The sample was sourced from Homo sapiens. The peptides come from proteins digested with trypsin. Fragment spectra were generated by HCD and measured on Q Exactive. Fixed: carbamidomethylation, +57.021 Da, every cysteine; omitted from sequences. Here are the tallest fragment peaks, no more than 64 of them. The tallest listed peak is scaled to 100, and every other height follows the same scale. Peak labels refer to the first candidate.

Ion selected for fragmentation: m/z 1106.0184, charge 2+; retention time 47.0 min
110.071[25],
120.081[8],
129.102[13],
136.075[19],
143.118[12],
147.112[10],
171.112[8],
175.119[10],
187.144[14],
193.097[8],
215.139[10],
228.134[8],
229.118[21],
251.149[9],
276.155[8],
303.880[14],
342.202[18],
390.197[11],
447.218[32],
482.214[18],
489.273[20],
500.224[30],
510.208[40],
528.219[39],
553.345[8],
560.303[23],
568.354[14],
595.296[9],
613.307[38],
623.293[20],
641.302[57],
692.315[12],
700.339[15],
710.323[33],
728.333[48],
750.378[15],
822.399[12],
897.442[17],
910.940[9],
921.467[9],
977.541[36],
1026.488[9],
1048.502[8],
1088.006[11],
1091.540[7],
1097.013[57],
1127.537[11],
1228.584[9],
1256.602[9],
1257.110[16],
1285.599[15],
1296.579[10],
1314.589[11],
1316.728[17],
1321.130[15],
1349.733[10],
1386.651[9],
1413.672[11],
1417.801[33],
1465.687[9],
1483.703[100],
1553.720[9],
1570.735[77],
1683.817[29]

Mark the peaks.
| m/z | ion |
|---|---|
| 147.112 | y1 |
| 276.155 | y2 |
| 390.197 | y3 |
| 447.218 | y4 |
| 560.303 | y5 |
| 750.378 | y6 |
| 897.442 | y7 |
| 1026.488 | y8 |
| 1127.537 | y9 |
| 1228.584 | y10 |
| 1285.599 | y11 |
| 1386.651 | y12 |
| 1483.703 | y13 |
| 1570.735 | y14 |
| 1683.817 | y15 |
| 910.940 | y16++ |
| 528.219 | b5 |
| 641.302 | b6 |
| 728.333 | b7 |
| 1314.589 | b13 |
| 129.102 | y1-H2O |
| 1465.687 | y13-H2O |
| 1553.720 | y14-NH3 |
| 510.208 | b5-H2O |
| 623.293 | b6-H2O |
| 710.323 | b7-H2O |
| 1296.579 | b13-H2O |
| 500.224 | a5 |
| 613.307 | a6 |
| 700.339 | a7 |
| 1097.013 | p-H2O++ |
| 143.118 | LG-CO internal |
| 171.112 | LG internal |
| 251.149 | HL internal |
| 110.071 | imm. H |
| 120.081 | imm. F |

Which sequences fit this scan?
* EGFGHLSPTGTTEFW[Trp->Kynurenin]LGNEK	good, 90%

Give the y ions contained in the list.
y1, y2, y3, y4, y5, y6, y7, y8, y9, y10, y11, y12, y13, y14, y15 and y16.

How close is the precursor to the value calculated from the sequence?
m/z calculated: 1106.0213. Resulting error: -2.6 ppm.

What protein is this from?
Fibrinogen gamma chain (FGG, P02679), residues 239 to 258.

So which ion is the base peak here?
The peak at m/z 1483.703 comes from y13, that is, the last 13 residues (PTGTTEFWLGNEK), charge 1+.